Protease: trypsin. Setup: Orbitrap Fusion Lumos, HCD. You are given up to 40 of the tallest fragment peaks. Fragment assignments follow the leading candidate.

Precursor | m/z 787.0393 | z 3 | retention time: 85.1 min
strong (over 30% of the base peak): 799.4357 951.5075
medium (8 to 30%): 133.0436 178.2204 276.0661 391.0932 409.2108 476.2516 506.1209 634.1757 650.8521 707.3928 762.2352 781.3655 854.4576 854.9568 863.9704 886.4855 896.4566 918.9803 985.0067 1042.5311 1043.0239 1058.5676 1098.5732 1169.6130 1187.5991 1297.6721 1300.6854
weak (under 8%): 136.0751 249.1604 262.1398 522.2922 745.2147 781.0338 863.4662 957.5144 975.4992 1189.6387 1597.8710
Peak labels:
262.1398  y2+ +DK
409.2108  y3+ +F
522.2922  y4+ +L
886.4855  y7+ +HQV
957.5144  y8+ +A
1058.5676  y9+ +T
1187.5991  y10+ +E
1300.6854  y11+ +L
650.8521  y11++
707.3928  y12++ +I
1597.8710  y14+ +PS
799.4357  y14++
863.4662  y15++ +Q
985.0067  y17++ +DQ
1042.5311  y18++ +D
276.0661  b2+ +C(+57.02)D
391.0932  b3+ +D
506.1209  b4+ +D
634.1757  b5+ +Q
762.2352  b6+ +Q
1169.6130  y10-H2O+
854.4576  y15-H2O++
854.9568  y15-NH3++
918.9803  y16-NH3++
745.2147  b6-NH3+
133.0436  a1+
781.0338  precursor-H2O+++
781.3655  precursor-NH3+++
863.9704  y15++ isotope
1043.0239  y18++ isotope
Putative peptide: C(+57.02)DDDQQPSILETAHQVLFDK
ID confidence: 0.99
Lower-ranked matches: nothing close
PTMs: carbamidomethylation on C1
Elemental formula: C100H155N27O37S
Cleavages seen: 14 of 19
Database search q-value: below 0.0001
Observed mass: 2358.096 Da
Stretches of unproven order: C1-D2, P7-S8, H14-V16, D19-K20